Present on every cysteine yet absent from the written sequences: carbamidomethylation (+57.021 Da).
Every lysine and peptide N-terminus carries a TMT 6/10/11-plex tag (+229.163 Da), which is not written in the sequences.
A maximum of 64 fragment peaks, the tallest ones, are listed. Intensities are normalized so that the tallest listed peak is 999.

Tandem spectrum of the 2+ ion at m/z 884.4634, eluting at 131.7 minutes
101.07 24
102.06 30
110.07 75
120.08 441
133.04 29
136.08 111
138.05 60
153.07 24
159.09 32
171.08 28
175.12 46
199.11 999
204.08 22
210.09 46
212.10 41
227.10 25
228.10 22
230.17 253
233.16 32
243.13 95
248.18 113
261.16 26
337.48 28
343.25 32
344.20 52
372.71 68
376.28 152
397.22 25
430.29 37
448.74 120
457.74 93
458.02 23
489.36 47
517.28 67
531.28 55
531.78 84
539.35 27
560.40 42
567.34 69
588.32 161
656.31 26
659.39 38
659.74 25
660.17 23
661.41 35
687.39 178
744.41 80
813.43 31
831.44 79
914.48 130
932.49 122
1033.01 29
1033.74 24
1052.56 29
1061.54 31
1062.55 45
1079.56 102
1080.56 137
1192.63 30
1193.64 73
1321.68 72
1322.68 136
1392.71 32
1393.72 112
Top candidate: GTEAVGSTFLEAIP[Oxidation]M (confidence 70%); else GTEAVGSTFLEAIPM[Oxidation] (confidence 20%)
From protein: Alpha-1-antiproteinase (SERPINA1, P34955)
Fragment ions, taking the likeliest candidate: 102.06 immonium E | 120.08 immonium F | 230.17 intact tag | 517.28 b3 | 588.32 b4 | 659.39 a5 | 687.39 b5 | 744.41 b6 | 813.43 b7-H2O | 831.44 b7 | 914.48 b8-H2O | 932.49 b8 | 1061.54 b9-H2O | 1079.56 b9 | 1080.56 b9 13C | 1192.63 b10 | 1321.68 b11 | 1392.71 b12

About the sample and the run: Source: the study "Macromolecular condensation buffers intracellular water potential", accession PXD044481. Sample: Mus musculus. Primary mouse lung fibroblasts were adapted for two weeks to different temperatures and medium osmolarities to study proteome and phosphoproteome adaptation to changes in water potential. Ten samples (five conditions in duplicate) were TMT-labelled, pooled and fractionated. Conditions of this sample: material: primary lung fibroblasts; tmt channels: control, hypoosmotic, hyperosmotic, low temperature, high temperature (duplicates) mixed in one run. Proteins were proteolysed with trypsin. Fragmentation: HCD; instrument: Q Exactive.